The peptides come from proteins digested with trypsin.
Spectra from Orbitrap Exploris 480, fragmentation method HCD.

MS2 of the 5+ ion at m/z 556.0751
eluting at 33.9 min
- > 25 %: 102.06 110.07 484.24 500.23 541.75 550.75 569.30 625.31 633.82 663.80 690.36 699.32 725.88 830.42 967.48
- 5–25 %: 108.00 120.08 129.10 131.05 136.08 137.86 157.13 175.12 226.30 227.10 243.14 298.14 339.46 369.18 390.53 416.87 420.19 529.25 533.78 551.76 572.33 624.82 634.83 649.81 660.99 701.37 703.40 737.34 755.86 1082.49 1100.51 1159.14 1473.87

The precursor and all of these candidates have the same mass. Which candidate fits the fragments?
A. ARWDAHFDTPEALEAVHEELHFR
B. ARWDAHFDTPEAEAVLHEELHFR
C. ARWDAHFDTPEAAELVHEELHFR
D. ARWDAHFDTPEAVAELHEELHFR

The answer is ARWDAHFDTPEALEAVHEELHFR, option A. Matched b and y ions by option: 20 for A, 16 for B, 17 for C and 16 for D.

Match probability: 99%
Marked peaks: 102.06 immonium E | 110.07 immonium H | 120.08 immonium F | 175.12 y1 | 227.10 internal-PE | 243.14 internal-LE | 298.14 internal-PEA | 369.18 b6^2 | 484.24 y7^2 | 500.23 b8^2 | 529.25 b4 | 533.78 y8^2 | 541.75 b9-H2O^2 | 550.75 b9^2 | 569.30 y9^2 | 572.33 y4 | 624.82 y10-H2O^2 | 625.31 y10-NH3^2 | 633.82 y10^2 | 663.80 b11^2 | 690.36 y11^2 | 699.32 b12^2 | 701.37 y5 | 725.88 y12^2 | 737.34 b6 | 755.86 b13^2 | 830.42 y6 | 967.48 y7 | 1082.49 b9-H2O | 1100.51 b9